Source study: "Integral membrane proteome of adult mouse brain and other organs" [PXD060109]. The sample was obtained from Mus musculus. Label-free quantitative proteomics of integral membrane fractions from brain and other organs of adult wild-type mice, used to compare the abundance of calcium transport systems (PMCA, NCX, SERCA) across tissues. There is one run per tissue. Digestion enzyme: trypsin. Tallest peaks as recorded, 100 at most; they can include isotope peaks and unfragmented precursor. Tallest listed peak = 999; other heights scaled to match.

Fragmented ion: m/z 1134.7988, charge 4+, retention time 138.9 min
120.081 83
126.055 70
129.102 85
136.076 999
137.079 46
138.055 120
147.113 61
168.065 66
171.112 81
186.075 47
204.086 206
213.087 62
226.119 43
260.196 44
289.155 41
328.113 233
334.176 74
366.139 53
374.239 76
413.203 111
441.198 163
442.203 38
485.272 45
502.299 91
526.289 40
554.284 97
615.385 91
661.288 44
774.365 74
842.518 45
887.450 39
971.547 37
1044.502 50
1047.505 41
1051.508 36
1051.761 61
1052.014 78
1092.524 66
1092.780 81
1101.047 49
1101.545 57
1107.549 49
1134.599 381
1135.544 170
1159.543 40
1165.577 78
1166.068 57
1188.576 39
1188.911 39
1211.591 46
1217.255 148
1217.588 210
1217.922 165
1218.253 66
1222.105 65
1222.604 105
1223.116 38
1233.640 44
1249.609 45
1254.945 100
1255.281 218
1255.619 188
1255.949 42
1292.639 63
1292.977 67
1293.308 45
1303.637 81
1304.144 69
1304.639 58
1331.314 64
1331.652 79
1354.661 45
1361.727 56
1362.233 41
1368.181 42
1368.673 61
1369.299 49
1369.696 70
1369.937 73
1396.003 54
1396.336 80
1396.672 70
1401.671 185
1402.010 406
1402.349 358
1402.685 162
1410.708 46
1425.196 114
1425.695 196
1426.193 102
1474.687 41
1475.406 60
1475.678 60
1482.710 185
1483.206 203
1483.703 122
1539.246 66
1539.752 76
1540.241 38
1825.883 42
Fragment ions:
147.113,y1 +K
260.196,y2 +L
374.239,y3 +N
502.299,y4 +Q
615.385,y5 +I
842.518,y7 +NI
971.547,y8 +E
1410.708,y11 +EYF
1044.502,y16++
1101.047,y17++ +L
1165.577,y18++ +E
1222.105,y19++ +L
1303.637,y20++ +Y
1368.181,y21++ +E
1425.196,y22++ +N
1482.710,y23++ +N(deam)
1539.246,y24++ +L
1217.255,y29+++
1254.945,y30+++ +I
1292.639,y31+++ +I
1369.299,y33+++ +DD
1401.671,y34+++ +P
1051.508,y34++++
171.112,b2 +IG
334.176,b3 +Y
661.288,b6 +PDD
774.365,b7 +I
887.450,b8 +I
1047.505,b18++
129.102,y1-H2O
485.272,y4-NH3
1092.524,y17-NH3++
1159.543,b20-H2O++
1354.661,b23-H2O++
213.087,int. PD
328.113,int. PDD
441.198,int. PDDI
554.284,int. PDDII
120.081,imm F
136.076,imm Y
137.079,imm Y M+1
442.203,int. PDDI M+1
1051.761,y34++++ M+1
1052.014,y34++++ M+2
1101.545,y17++ M+1
1217.588,y29+++ M+1
1217.922,y29+++ M+2
1218.253,y29+++ M+3
1222.604,y19++ M+1
1223.116,y19++ M+2
1255.281,y30+++ M+1
1255.619,y30+++ M+2
1255.949,y30+++ M+3
1292.977,y31+++ M+1
1293.308,y31+++ M+2
1304.144,y20++ M+1
1304.639,y20++ M+2
1368.673,y21++ M+1
1402.010,y34+++ M+1
1402.349,y34+++ M+2
1402.685,y34+++ M+3
1425.695,y22++ M+1
1426.193,y22++ M+2
1483.206,y23++ M+1
1483.703,y23++ M+2
1539.752,y24++ M+1
1540.241,y24++ M+2
Best hit: IGYPDDIISNENKLN(deam)NEYLELNYREDEYFENIIQNLK, 0.70; or IGYPDDIISNENKLNN(deam)EYLELNYREDEYFENIIQNLK, 0.25
Localization is not certain.
Source protein: Neprilysin (Mme, Q61391)
Taxon: Mus musculus
Precursor neutral mass: 4535.166 Da